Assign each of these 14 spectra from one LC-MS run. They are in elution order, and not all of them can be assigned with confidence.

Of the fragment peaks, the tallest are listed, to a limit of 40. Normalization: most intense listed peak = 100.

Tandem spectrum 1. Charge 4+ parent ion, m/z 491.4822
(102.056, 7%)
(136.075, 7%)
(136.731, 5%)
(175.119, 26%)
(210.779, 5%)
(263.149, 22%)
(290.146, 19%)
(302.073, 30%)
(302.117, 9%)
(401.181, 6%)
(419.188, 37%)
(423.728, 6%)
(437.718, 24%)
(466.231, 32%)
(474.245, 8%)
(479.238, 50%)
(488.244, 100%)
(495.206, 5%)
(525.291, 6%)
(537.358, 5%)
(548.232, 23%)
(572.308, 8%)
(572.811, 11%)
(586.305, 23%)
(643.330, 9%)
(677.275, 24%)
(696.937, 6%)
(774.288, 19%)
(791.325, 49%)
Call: RRPDWYTPVNEEEDR picked at isotope +1
Est. probability: 99%
Lower-ranked matches: none close
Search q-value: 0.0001
Annotated peaks:
(102.056, 7%) E immonium
(136.075, 7%) Y immonium
(136.731, 5%) n/a
(175.119, 26%) y1
(210.779, 5%) n/a
(263.149, 22%) b4++
(290.146, 19%) y2
(302.073, 30%) n/a
(302.117, 9%) int. DW
(401.181, 6%) y3-H2O
(419.188, 37%) y3
(423.728, 6%) n/a
(437.718, 24%) b6++
(466.231, 32%) n/a
(474.245, 8%) n/a
(479.238, 50%) b7-H2O++
(488.244, 100%) b7++
(495.206, 5%) n/a
(525.291, 6%) b4
(537.358, 5%) n/a
(548.232, 23%) y4
(572.308, 8%) n/a
(572.811, 11%) n/a
(586.305, 23%) b9++
(643.330, 9%) b10++
(677.275, 24%) y5
(696.937, 6%) n/a
(774.288, 19%) y6-NH3
(791.325, 49%) y6

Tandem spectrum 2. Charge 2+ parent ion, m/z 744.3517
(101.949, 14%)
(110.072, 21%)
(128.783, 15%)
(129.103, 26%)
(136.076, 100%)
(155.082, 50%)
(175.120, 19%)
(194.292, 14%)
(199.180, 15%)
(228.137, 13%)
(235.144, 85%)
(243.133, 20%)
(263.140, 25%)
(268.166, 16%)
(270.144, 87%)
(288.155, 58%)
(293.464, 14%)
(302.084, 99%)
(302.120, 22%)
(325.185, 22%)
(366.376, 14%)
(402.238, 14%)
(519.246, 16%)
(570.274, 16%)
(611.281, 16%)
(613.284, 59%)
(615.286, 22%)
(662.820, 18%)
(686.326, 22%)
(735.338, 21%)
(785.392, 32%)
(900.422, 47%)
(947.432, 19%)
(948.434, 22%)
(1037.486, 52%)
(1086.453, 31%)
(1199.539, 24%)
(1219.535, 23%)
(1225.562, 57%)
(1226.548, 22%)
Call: YVSTHDVAYW(+3.99)SR
Est. probability: 85%
Lower-ranked matches: anything else [15%]
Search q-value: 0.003 | Protein: Probable alpha,alpha-trehalose-phosphate synthase [UDP-forming] 7 (TPS7, Q9LMI0) | Protein's organism: Arabidopsis thaliana
Annotated peaks:
(101.949, 14%) n/a
(110.072, 21%) H immonium
(128.783, 15%) n/a
(129.103, 26%) n/a
(136.076, 100%) Y immonium
(155.082, 50%) n/a
(175.120, 19%) y1
(194.292, 14%) n/a
(199.180, 15%) n/a
(228.137, 13%) n/a
(235.144, 85%) a2
(243.133, 20%) n/a
(263.140, 25%) b2
(268.166, 16%) n/a
(270.144, 87%) int. VST-H2O
(288.155, 58%) int. VST
(293.464, 14%) n/a
(302.084, 99%) n/a
(302.120, 22%) n/a
(325.185, 22%) n/a
(366.376, 14%) n/a
(402.238, 14%) n/a
(519.246, 16%) y8++
(570.274, 16%) b5-H2O
(611.281, 16%) n/a
(613.284, 59%) y10++
(615.286, 22%) y4
(662.820, 18%) y11++
(686.326, 22%) y5
(735.338, 21%) parent-H2O++
(785.392, 32%) y6
(900.422, 47%) y7
(947.432, 19%) n/a
(948.434, 22%) n/a
(1037.486, 52%) y8
(1086.453, 31%) n/a
(1199.539, 24%) n/a
(1219.535, 23%) n/a
(1225.562, 57%) y10
(1226.548, 22%) b10

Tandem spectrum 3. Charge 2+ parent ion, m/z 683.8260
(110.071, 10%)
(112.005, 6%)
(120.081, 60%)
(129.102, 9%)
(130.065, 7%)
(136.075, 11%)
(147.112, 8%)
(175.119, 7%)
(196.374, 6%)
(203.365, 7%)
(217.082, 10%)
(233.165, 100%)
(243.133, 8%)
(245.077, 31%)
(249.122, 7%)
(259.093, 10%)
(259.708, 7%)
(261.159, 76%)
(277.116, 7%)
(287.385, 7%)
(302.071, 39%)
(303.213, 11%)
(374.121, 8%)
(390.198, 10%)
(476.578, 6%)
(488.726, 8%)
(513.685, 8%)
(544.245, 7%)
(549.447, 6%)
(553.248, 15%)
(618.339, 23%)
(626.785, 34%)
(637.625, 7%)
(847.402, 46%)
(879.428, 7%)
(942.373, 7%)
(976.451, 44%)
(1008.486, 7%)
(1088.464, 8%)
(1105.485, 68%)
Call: LFEEGGDWERK picked at isotope +1
Est. probability: 99%
Lower-ranked matches: none close
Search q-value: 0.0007 | Protein: 26S proteasome non-ATPase regulatory subunit 6 homolog (RPN7, Q93Y35) | Protein's organism: Arabidopsis thaliana
Annotated peaks:
(110.071, 10%) n/a
(112.005, 6%) n/a
(120.081, 60%) F immonium
(129.102, 9%) y1-H2O
(130.065, 7%) n/a
(136.075, 11%) n/a
(147.112, 8%) y1
(175.119, 7%) n/a
(196.374, 6%) n/a
(203.365, 7%) n/a
(217.082, 10%) n/a
(233.165, 100%) a2
(243.133, 8%) n/a
(245.077, 31%) n/a
(249.122, 7%) int. FE-CO
(259.093, 10%) int. EE
(259.708, 7%) n/a
(261.159, 76%) b2
(277.116, 7%) int. FE
(287.385, 7%) n/a
(302.071, 39%) n/a
(303.213, 11%) y2
(374.121, 8%) n/a
(390.198, 10%) b3
(476.578, 6%) n/a
(488.726, 8%) y8++
(513.685, 8%) n/a
(544.245, 7%) y9-H2O++
(549.447, 6%) n/a
(553.248, 15%) y9++
(618.339, 23%) y4
(626.785, 34%) y10++
(637.625, 7%) n/a
(847.402, 46%) y7
(879.428, 7%) n/a
(942.373, 7%) n/a
(976.451, 44%) y8
(1008.486, 7%) n/a
(1088.464, 8%) y9-NH3
(1105.485, 68%) y9

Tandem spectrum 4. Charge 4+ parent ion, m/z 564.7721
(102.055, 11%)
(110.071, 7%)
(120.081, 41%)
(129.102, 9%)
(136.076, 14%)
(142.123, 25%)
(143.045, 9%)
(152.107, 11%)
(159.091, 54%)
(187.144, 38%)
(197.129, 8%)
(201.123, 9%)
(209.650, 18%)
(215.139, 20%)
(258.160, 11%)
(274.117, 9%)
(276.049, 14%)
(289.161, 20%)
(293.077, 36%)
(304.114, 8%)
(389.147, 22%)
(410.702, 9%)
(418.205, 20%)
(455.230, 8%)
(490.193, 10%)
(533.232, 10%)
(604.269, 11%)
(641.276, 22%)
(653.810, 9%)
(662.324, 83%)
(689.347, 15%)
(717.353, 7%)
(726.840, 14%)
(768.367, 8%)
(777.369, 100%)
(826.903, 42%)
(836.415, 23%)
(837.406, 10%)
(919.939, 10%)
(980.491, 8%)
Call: LTSDWVTEPSRHELADENR picked at isotope +1
Est. probability: 99%
Lower-ranked matches: none close
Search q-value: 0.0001
Annotated peaks:
(102.055, 11%) E immonium
(110.071, 7%) H immonium
(120.081, 41%) n/a
(129.102, 9%) n/a
(136.076, 14%) n/a
(142.123, 25%) n/a
(143.045, 9%) n/a
(152.107, 11%) n/a
(159.091, 54%) W immonium
(187.144, 38%) a2
(197.129, 8%) b2-H2O
(201.123, 9%) int. VT
(209.650, 18%) n/a
(215.139, 20%) b2
(258.160, 11%) n/a
(274.117, 9%) n/a
(276.049, 14%) n/a
(289.161, 20%) y2
(293.077, 36%) n/a
(304.114, 8%) int. TSD
(389.147, 22%) int. SDW
(410.702, 9%) n/a
(418.205, 20%) y3
(455.230, 8%) n/a
(490.193, 10%) int. TSDW
(533.232, 10%) y4
(604.269, 11%) y5
(641.276, 22%) n/a
(653.810, 9%) y11-NH3++
(662.324, 83%) y11++
(689.347, 15%) n/a
(717.353, 7%) y6
(726.840, 14%) y12++
(768.367, 8%) y13-H2O++
(777.369, 100%) y13++
(826.903, 42%) y14++
(836.415, 23%) n/a
(837.406, 10%) n/a
(919.939, 10%) y15++
(980.491, 8%) n/a

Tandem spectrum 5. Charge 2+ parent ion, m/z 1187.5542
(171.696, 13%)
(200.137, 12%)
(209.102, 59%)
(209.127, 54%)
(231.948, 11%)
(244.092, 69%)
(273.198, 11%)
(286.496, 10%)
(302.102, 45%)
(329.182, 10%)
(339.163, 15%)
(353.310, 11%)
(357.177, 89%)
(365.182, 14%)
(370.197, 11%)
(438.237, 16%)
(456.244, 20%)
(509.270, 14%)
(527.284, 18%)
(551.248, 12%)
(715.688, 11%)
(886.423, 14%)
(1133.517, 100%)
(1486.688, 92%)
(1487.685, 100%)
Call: ENIVAEETPNAAPVQEEGESMK picked at isotope +2
Est. probability: 90%
Lower-ranked matches: none close
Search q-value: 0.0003 | Protein: Methyl-CpG-binding domain-containing protein 11 (MBD11, Q9LW00) | Protein's organism: Arabidopsis thaliana
Annotated peaks:
(171.696, 13%) n/a
(200.137, 12%) n/a
(209.102, 59%) n/a
(209.127, 54%) n/a
(231.948, 11%) n/a
(244.092, 69%) b2
(273.198, 11%) n/a
(286.496, 10%) n/a
(302.102, 45%) n/a
(329.182, 10%) a3
(339.163, 15%) b3-H2O
(353.310, 11%) n/a
(357.177, 89%) b3
(365.182, 14%) y3
(370.197, 11%) n/a
(438.237, 16%) b4-H2O
(456.244, 20%) b4
(509.270, 14%) b5-H2O
(527.284, 18%) b5
(551.248, 12%) y5
(715.688, 11%) n/a
(886.423, 14%) b8
(1133.517, 100%) y10
(1486.688, 92%) y14
(1487.685, 100%) y14 isotope

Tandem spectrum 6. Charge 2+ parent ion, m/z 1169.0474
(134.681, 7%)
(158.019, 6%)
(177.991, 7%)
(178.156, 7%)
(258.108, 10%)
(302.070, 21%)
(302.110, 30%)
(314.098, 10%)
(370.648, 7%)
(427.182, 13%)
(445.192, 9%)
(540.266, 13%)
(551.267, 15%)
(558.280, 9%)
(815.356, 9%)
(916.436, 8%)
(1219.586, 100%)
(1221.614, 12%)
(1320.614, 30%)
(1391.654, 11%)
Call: EDSLLEQEATPAGDSLQSESTK picked at isotope +2
Est. probability: 90%
Lower-ranked matches: none close
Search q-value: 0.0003
Annotated peaks:
(134.681, 7%) n/a
(158.019, 6%) n/a
(177.991, 7%) n/a
(178.156, 7%) n/a
(258.108, 10%) int. EQ
(302.070, 21%) n/a
(302.110, 30%) n/a
(314.098, 10%) b3-H2O
(370.648, 7%) n/a
(427.182, 13%) b4-H2O
(445.192, 9%) b4
(540.266, 13%) b5-H2O
(551.267, 15%) y5
(558.280, 9%) b5
(815.356, 9%) n/a
(916.436, 8%) n/a
(1219.586, 100%) y12
(1221.614, 12%) n/a
(1320.614, 30%) y13
(1391.654, 11%) y14

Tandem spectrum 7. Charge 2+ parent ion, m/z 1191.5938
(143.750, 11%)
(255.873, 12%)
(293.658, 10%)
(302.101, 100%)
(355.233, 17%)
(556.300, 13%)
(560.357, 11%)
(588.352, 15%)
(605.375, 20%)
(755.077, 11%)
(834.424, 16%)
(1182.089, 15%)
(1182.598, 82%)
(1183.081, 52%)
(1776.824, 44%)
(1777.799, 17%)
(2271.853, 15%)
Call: QLLLHPESDDSAQLSQIETEK picked at isotope +1
Est. probability: 60%
Lower-ranked matches: anything else [40%]
Annotated peaks:
(143.750, 11%) n/a
(255.873, 12%) n/a
(293.658, 10%) n/a
(302.101, 100%) n/a
(355.233, 17%) b3
(556.300, 13%) n/a
(560.357, 11%) n/a
(588.352, 15%) b5-NH3
(605.375, 20%) b5
(755.077, 11%) n/a
(834.424, 16%) y7
(1182.089, 15%) parent-H2O++
(1182.598, 82%) parent-NH3++
(1183.081, 52%) n/a
(1776.824, 44%) y16
(1777.799, 17%) n/a
(2271.853, 15%) n/a

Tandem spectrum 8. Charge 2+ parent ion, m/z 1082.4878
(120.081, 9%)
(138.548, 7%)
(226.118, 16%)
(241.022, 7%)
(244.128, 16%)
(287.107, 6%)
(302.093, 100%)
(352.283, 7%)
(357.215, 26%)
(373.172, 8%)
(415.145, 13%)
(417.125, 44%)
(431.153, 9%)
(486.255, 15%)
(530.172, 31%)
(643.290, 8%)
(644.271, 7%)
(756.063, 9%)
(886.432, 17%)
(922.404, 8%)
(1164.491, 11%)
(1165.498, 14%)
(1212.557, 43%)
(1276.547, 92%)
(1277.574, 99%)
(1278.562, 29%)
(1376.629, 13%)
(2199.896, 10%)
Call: GSVIEWDVPEQSAGQQEM(+15.99)R picked at isotope +2
Est. probability: 70%
Lower-ranked matches: GSVIEWDVPEQ(+0.98)SAGQQEM(+15.99)R picked at isotope +1 [15%]; anything else [15%]
Deamidation and a 13C precursor both add about 1 Da.
Annotated peaks under the best match:
(120.081, 9%) n/a
(138.548, 7%) n/a
(226.118, 16%) b3-H2O
(241.022, 7%) n/a
(244.128, 16%) b3
(287.107, 6%) n/a
(302.093, 100%) n/a
(352.283, 7%) n/a
(357.215, 26%) b4
(373.172, 8%) n/a
(415.145, 13%) n/a
(417.125, 44%) n/a
(431.153, 9%) int. EWD
(486.255, 15%) b5
(530.172, 31%) n/a
(643.290, 8%) n/a
(644.271, 7%) n/a
(756.063, 9%) n/a
(886.432, 17%) b8
(922.404, 8%) y8
(1164.491, 11%) n/a
(1165.498, 14%) n/a
(1212.557, 43%) y11-CH4SO
(1276.547, 92%) y11
(1277.574, 99%) n/a
(1278.562, 29%) n/a
(1376.629, 13%) n/a
(2199.896, 10%) n/a

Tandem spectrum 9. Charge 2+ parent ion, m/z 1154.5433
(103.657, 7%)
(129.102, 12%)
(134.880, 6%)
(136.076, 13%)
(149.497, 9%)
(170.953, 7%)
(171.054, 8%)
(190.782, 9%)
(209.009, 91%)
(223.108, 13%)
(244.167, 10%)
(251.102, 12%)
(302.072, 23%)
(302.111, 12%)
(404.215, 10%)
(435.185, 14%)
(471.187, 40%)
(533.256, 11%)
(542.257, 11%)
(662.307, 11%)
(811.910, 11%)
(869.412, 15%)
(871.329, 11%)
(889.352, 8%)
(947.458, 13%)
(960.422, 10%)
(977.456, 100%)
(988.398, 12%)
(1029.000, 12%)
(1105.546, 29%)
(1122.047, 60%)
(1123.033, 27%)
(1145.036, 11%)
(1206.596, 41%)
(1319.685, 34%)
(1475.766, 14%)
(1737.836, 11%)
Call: SYYGVDM(+15.99)GVLTKPFAEEQEK picked at isotope +1
Est. probability: 99%
Lower-ranked matches: none close
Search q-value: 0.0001
Annotated peaks:
(103.657, 7%) n/a
(129.102, 12%) y1-H2O
(134.880, 6%) n/a
(136.076, 13%) Y immonium
(149.497, 9%) n/a
(170.953, 7%) n/a
(171.054, 8%) n/a
(190.782, 9%) n/a
(209.009, 91%) n/a
(223.108, 13%) a2
(244.167, 10%) n/a
(251.102, 12%) b2
(302.072, 23%) n/a
(302.111, 12%) n/a
(404.215, 10%) y3
(435.185, 14%) int. YGVD
(471.187, 40%) b4
(533.256, 11%) y4
(542.257, 11%) n/a
(662.307, 11%) y5
(811.910, 11%) y14++
(869.412, 15%) y15++
(871.329, 11%) b8-H2O
(889.352, 8%) b8
(947.458, 13%) y17++
(960.422, 10%) y8-NH3
(977.456, 100%) y8
(988.398, 12%) b9
(1029.000, 12%) y18++
(1105.546, 29%) y9
(1122.047, 60%) parent-CH4SO++
(1123.033, 27%) n/a
(1145.036, 11%) parent-H2O++
(1206.596, 41%) y10
(1319.685, 34%) y11
(1475.766, 14%) y13
(1737.836, 11%) y15

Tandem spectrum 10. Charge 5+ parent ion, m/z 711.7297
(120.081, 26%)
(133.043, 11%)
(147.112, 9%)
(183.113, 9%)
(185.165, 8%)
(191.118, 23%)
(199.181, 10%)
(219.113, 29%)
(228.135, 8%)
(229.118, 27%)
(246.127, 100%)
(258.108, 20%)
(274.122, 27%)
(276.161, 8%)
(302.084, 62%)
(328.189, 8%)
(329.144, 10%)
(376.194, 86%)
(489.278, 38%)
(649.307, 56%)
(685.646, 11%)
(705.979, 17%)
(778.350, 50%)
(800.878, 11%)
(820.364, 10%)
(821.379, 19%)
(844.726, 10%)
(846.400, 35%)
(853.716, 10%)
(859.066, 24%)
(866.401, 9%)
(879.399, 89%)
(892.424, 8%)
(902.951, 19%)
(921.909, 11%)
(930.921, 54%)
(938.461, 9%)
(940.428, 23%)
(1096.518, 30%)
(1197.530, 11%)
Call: AFLDVHEQEGSHAGGIHLEM(+15.99)TGQNVTEC(+57.02)IGGSR picked at isotope +2
Est. probability: 40%
Lower-ranked matches: AFLDVHEQEGSHAGGIHLEM(+15.99)TGQN(+0.98)VTEC(+57.02)IGGSR picked at isotope +1 [10%]; anything else [50%]
Deamidation and a 13C precursor both add about 1 Da.
Annotated peaks under the best match:
(120.081, 26%) F immonium
(133.043, 11%) C(cam) immonium
(147.112, 9%) n/a
(183.113, 9%) n/a
(185.165, 8%) n/a
(191.118, 23%) a2
(199.181, 10%) n/a
(219.113, 29%) b2
(228.135, 8%) int. GGI
(229.118, 27%) int. LD
(246.127, 100%) int. C(+57.02)I-CO
(258.108, 20%) int. EQ
(274.122, 27%) int. C(+57.02)I
(276.161, 8%) n/a
(302.084, 62%) n/a
(328.189, 8%) int. LDV
(329.144, 10%) n/a
(376.194, 86%) y4
(489.278, 38%) y5
(649.307, 56%) y6
(685.646, 11%) n/a
(705.979, 17%) n/a
(778.350, 50%) y7
(800.878, 11%) n/a
(820.364, 10%) n/a
(821.379, 19%) n/a
(844.726, 10%) n/a
(846.400, 35%) n/a
(853.716, 10%) n/a
(859.066, 24%) b24+++
(866.401, 9%) n/a
(879.399, 89%) y8
(892.424, 8%) n/a
(902.951, 19%) n/a
(921.909, 11%) n/a
(930.921, 54%) n/a
(938.461, 9%) n/a
(940.428, 23%) n/a
(1096.518, 30%) n/a
(1197.530, 11%) n/a

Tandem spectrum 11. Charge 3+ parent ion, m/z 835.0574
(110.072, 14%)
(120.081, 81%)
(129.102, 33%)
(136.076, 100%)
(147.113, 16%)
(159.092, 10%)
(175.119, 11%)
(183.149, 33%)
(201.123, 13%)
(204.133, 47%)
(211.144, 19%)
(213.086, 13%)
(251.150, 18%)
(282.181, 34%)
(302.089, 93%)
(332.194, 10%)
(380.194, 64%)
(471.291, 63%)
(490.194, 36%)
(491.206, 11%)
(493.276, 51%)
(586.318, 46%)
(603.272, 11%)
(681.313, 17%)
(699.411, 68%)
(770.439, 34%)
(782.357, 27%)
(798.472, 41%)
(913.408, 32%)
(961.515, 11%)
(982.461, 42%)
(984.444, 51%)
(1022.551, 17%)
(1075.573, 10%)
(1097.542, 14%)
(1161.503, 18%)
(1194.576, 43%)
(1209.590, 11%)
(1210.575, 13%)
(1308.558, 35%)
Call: DKVFTDNPDEFPLAMTAYDGQK picked at isotope +1
Est. probability: 90%
Lower-ranked matches: none close
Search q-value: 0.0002
Annotated peaks:
(110.072, 14%) n/a
(120.081, 81%) F immonium
(129.102, 33%) y1-H2O
(136.076, 100%) Y immonium
(147.113, 16%) y1
(159.092, 10%) n/a
(175.119, 11%) n/a
(183.149, 33%) n/a
(201.123, 13%) n/a
(204.133, 47%) n/a
(211.144, 19%) n/a
(213.086, 13%) n/a
(251.150, 18%) n/a
(282.181, 34%) int. PLA
(302.089, 93%) n/a
(332.194, 10%) y3
(380.194, 64%) n/a
(471.291, 63%) n/a
(490.194, 36%) n/a
(491.206, 11%) n/a
(493.276, 51%) n/a
(586.318, 46%) n/a
(603.272, 11%) n/a
(681.313, 17%) y6
(699.411, 68%) n/a
(770.439, 34%) n/a
(782.357, 27%) y7
(798.472, 41%) n/a
(913.408, 32%) y8
(961.515, 11%) n/a
(982.461, 42%) n/a
(984.444, 51%) y9
(1022.551, 17%) n/a
(1075.573, 10%) n/a
(1097.542, 14%) y10
(1161.503, 18%) b10
(1194.576, 43%) y11
(1209.590, 11%) n/a
(1210.575, 13%) n/a
(1308.558, 35%) b11

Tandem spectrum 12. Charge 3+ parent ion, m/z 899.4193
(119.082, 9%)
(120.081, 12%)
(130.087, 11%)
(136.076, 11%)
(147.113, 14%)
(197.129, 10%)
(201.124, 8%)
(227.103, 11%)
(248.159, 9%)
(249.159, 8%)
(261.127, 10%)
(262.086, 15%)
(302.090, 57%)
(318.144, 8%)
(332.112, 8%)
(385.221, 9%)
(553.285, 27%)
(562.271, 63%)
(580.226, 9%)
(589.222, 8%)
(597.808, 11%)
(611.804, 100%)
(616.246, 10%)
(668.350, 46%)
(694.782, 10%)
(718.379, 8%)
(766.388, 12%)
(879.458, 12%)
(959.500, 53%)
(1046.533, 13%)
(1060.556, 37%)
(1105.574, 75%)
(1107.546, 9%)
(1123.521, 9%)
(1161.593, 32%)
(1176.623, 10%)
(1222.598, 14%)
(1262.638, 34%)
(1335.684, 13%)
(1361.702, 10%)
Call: TC(+57.02)FEM(+15.99)YEVTATGLAPEIAYFHTK picked at isotope +1
Est. probability: 90%
Lower-ranked matches: none close
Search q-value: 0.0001
Annotated peaks:
(119.082, 9%) n/a
(120.081, 12%) F immonium
(130.087, 11%) y1-NH3
(136.076, 11%) Y immonium
(147.113, 14%) y1
(197.129, 10%) n/a
(201.124, 8%) n/a
(227.103, 11%) n/a
(248.159, 9%) y2
(249.159, 8%) n/a
(261.127, 10%) n/a
(262.086, 15%) b2
(302.090, 57%) n/a
(318.144, 8%) n/a
(332.112, 8%) n/a
(385.221, 9%) y3
(553.285, 27%) y9++
(562.271, 63%) n/a
(580.226, 9%) n/a
(589.222, 8%) n/a
(597.808, 11%) n/a
(611.804, 100%) n/a
(616.246, 10%) n/a
(668.350, 46%) n/a
(694.782, 10%) n/a
(718.379, 8%) n/a
(766.388, 12%) y6
(879.458, 12%) y7
(959.500, 53%) n/a
(1046.533, 13%) n/a
(1060.556, 37%) n/a
(1105.574, 75%) y9
(1107.546, 9%) n/a
(1123.521, 9%) n/a
(1161.593, 32%) n/a
(1176.623, 10%) y10
(1222.598, 14%) n/a
(1262.638, 34%) n/a
(1335.684, 13%) n/a
(1361.702, 10%) n/a

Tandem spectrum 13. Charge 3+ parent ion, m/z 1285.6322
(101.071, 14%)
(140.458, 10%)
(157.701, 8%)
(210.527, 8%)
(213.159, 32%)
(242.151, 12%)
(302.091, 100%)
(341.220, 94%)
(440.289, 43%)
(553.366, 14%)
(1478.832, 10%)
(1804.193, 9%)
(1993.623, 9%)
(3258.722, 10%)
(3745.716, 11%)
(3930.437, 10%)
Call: VLQVLSSLTSTIDDSNVGTDKETDQEEQNIM(+15.99)QGLK picked at isotope +3
Est. probability: 55%
Lower-ranked matches: anything else [45%]
Annotated peaks:
(101.071, 14%) Q immonium
(140.458, 10%) n/a
(157.701, 8%) n/a
(210.527, 8%) n/a
(213.159, 32%) b2
(242.151, 12%) int. LQ
(302.091, 100%) n/a
(341.220, 94%) b3
(440.289, 43%) b4
(553.366, 14%) b5
(1478.832, 10%) n/a
(1804.193, 9%) n/a
(1993.623, 9%) n/a
(3258.722, 10%) n/a
(3745.716, 11%) n/a
(3930.437, 10%) n/a

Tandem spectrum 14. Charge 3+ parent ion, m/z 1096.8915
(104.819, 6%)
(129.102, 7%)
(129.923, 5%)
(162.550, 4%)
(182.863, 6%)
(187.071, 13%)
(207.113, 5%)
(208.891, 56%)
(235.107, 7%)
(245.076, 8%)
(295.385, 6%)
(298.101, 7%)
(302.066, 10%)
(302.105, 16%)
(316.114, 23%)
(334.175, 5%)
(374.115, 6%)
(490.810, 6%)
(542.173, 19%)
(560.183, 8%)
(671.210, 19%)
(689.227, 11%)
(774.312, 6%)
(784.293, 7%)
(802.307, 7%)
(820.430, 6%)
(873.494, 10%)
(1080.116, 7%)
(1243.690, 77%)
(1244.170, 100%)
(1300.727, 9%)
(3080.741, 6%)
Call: EDEGEELPTELNTINSAGGFLVVSPDKLSVK picked at isotope +1
Est. probability: 55%
Lower-ranked matches: anything else [45%]
Annotated peaks:
(104.819, 6%) n/a
(129.102, 7%) y1-H2O
(129.923, 5%) n/a
(162.550, 4%) n/a
(182.863, 6%) n/a
(187.071, 13%) n/a
(207.113, 5%) n/a
(208.891, 56%) n/a
(235.107, 7%) n/a
(245.076, 8%) b2
(295.385, 6%) n/a
(298.101, 7%) int. EGE-H2O
(302.066, 10%) n/a
(302.105, 16%) n/a
(316.114, 23%) int. EGE
(334.175, 5%) n/a
(374.115, 6%) b3
(490.810, 6%) n/a
(542.173, 19%) b5-H2O
(560.183, 8%) b5
(671.210, 19%) b6-H2O
(689.227, 11%) b6
(774.312, 6%) a7
(784.293, 7%) b7-H2O
(802.307, 7%) b7
(820.430, 6%) n/a
(873.494, 10%) y8
(1080.116, 7%) y21++
(1243.690, 77%) y24++
(1244.170, 100%) n/a
(1300.727, 9%) n/a
(3080.741, 6%) n/a

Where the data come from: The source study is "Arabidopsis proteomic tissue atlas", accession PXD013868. The sample comes from Arabidopsis thaliana. Experimental condition: strain: Columbia-0; genotype: wild type. Digested with trypsin. Run on Q Exactive HF, fragmented with HCD.